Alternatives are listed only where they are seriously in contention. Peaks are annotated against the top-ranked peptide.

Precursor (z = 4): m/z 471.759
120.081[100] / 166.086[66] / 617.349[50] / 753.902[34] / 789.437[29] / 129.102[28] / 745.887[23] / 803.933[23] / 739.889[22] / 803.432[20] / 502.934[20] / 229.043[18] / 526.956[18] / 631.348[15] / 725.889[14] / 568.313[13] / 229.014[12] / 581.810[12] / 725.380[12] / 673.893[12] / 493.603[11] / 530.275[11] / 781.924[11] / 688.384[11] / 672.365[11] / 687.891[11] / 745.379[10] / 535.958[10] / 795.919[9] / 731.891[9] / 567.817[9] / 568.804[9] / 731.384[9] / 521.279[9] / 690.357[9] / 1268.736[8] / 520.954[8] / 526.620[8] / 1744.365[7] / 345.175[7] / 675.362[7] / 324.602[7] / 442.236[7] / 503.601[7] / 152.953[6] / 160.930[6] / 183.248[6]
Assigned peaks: y1 +F at 166.086, y12^2 at 672.365, b3 +KTD at 345.175, b4 +P at 442.236, b14^2 at 753.902, b14^3 at 502.934, b15^2 +V at 803.432, b15^3 at 535.958, b14-NH3^2 at 745.379, imm F at 120.081, b15^2 M+1 at 803.933
Best candidate: KTDPVTGRSRGFGFVLF
How sure: 90%
Lower-ranked matches: n/a
PTMs: none
Bonds covered: 6 of 16
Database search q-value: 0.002
Protein: Heterogeneous nuclear ribonucleoprotein D-like (HNRNPDL, O14979)
Neutral mass: 1883.007 Da
Order not shown by the fragments: K1-D3, T6-F14

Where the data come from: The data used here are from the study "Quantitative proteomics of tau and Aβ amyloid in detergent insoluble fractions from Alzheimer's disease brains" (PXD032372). Biological source: Homo sapiens. The sample: material: frontal cortex; clinical group: Alzheimer's disease. Enzymatic digestion was performed using Lys-N. Instrument: Orbitrap Eclipse; fragmentation: HCD.